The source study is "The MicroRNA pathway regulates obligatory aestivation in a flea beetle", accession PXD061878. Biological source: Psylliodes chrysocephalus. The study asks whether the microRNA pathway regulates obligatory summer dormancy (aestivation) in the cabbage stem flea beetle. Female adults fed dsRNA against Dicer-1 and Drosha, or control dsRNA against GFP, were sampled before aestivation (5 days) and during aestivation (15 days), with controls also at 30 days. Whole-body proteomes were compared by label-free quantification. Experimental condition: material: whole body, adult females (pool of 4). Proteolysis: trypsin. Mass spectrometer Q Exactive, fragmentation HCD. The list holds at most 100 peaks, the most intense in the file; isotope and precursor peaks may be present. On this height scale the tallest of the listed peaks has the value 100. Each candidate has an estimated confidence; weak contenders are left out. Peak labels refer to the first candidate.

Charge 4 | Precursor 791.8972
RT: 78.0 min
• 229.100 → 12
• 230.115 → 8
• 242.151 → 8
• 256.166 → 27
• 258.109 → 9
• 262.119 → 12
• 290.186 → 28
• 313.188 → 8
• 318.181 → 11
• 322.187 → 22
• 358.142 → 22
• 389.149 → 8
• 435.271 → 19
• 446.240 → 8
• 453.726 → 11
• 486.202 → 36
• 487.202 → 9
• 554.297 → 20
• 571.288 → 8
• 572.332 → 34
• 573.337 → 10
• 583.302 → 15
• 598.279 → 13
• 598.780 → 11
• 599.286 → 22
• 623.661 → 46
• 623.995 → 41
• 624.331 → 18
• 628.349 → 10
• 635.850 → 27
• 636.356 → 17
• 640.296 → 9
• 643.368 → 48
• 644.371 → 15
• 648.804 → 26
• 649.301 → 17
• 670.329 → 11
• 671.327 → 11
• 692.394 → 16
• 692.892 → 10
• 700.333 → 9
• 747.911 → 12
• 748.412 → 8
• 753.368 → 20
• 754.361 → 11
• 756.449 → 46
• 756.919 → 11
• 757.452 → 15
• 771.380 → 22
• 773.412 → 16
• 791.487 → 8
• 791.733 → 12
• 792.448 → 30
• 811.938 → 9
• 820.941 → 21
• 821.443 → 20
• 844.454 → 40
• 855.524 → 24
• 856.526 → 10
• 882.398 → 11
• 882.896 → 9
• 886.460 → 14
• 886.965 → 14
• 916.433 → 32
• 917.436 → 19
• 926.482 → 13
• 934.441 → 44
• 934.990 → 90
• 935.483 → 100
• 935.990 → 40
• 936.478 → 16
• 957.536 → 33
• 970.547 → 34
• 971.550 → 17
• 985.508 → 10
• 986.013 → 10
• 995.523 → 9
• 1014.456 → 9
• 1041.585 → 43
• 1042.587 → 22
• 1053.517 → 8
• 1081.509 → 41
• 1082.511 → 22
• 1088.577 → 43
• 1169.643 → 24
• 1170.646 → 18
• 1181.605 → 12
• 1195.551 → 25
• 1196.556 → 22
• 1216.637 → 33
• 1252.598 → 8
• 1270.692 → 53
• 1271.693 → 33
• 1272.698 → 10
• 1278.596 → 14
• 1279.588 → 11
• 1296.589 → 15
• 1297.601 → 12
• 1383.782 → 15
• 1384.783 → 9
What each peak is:
  322.187 y2+
  435.271 y3+
  572.332 y4+
  643.368 y5+
  756.449 y6+
  855.524 y7+
  970.547 y8+
  1041.585 y9+
  1169.643 y10+
  1270.692 y11+
  635.850 y11++
  1383.782 y12+
  692.394 y12++
  820.941 y14++
  886.460 y15++
  934.990 y16++
  623.661 y16+++
  985.508 y17++
  318.181 b2+
  446.240 b3+
  583.302 b4+
  670.329 b5+
  771.380 b6+
  934.441 b7+
  1081.509 b8+
  1195.551 b9+
  598.279 b9++
  1296.589 b10+
  648.804 b10++
  747.911 y13-NH3++
  811.938 y14-H2O++
  926.482 y16-NH3++
  753.368 b6-H2O+
  916.433 b7-H2O+
  1278.596 b10-H2O+
  640.296 b10-NH3++
  882.398 b14-H2O++
  1252.598 b21-H2O++
  290.186 a2+
  1053.517 a8+
  229.100 int. PM
  230.115 int. TQ
  242.151 int. QI
  258.109 int. EQ
  262.119 int. FN
  358.142 int. PME
  389.149 int. MEQ
  486.202 int. PMEQ
  599.286 int. PMEQI
  700.333 int. PMEQIT
  487.202 int. PMEQ 13C
  573.337 y4+ 13C
  598.780 b9++ 13C
  623.995 y16+++ 13C
  624.331 y16+++ 13C2
  636.356 y11++ 13C
  644.371 y5+ 13C
  649.301 b10++ 13C
  692.892 y12++ 13C
  748.412 y13-NH3++ 13C
  757.452 y6+ 13C
  821.443 y14++ 13C
  856.526 y7+ 13C
  882.896 b14-H2O++ 13C
  886.965 y15++ 13C
  917.436 b7-H2O+ 13C
  935.483 y16++ 13C
  935.990 y16++ 13C2
  971.550 y8+ 13C
  986.013 y17++ 13C
  1042.587 y9+ 13C
  1082.511 b8+ 13C
  1170.646 y10+ 13C
  1196.556 b9+ 13C
  1271.693 y11+ 13C
  1272.698 y11+ 13C2
  1297.601 b10+ 13C
  1384.783 y12+ 13C
Matches:
1. [+57.0215]-LFQHSTYFNTPMEQITQADVLAHLFR (prob. 65%)